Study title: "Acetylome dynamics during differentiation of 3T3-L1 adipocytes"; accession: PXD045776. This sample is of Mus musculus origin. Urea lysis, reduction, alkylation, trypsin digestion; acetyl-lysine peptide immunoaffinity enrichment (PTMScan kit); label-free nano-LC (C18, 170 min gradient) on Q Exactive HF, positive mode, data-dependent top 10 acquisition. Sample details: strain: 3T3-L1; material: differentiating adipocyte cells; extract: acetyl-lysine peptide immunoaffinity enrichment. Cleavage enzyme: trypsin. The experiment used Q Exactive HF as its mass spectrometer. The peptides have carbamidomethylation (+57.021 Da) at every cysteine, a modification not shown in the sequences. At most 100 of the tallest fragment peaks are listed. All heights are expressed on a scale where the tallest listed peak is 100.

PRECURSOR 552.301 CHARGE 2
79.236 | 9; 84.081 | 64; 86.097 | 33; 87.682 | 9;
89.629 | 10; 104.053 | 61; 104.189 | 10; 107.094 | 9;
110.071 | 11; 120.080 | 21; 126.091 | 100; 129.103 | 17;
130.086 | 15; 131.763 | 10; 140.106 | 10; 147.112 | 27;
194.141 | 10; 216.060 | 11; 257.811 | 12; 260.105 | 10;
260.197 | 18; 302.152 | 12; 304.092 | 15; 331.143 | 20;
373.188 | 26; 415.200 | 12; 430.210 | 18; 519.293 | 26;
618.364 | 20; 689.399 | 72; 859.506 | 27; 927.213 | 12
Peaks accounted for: 126.091 imm(K(ac)-17) | 689.399 y6 | 84.081 imm(K-17) | 104.053 imm(M) | 86.097 imm(L/I) | 147.112 y1 | 859.506 y7 | 373.188 MK(+42.01)A internal | 519.293 y4 | 331.143 AVC internal | 618.364 y5 | 260.197 y2 | 430.210 AVCV internal | 129.103 y1-18 | 130.086 y1-17 | 415.200 b3 | 302.152 MK(+42.01) internal | 260.105 VC internal
Assignment: (+42.01)-AMK(+42.01)AVCVLK
P(correct): 99%
PTMs: acetylation on the N-terminus and acetylation on K3; Monoisotopic mass: 1102.5879 Da; Share of listed intensity explained: 78%; Backbone bonds with an ion: 6 of 8; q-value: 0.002; Source protein: Superoxide dismutase [Cu-Zn] (Sod1, P08228)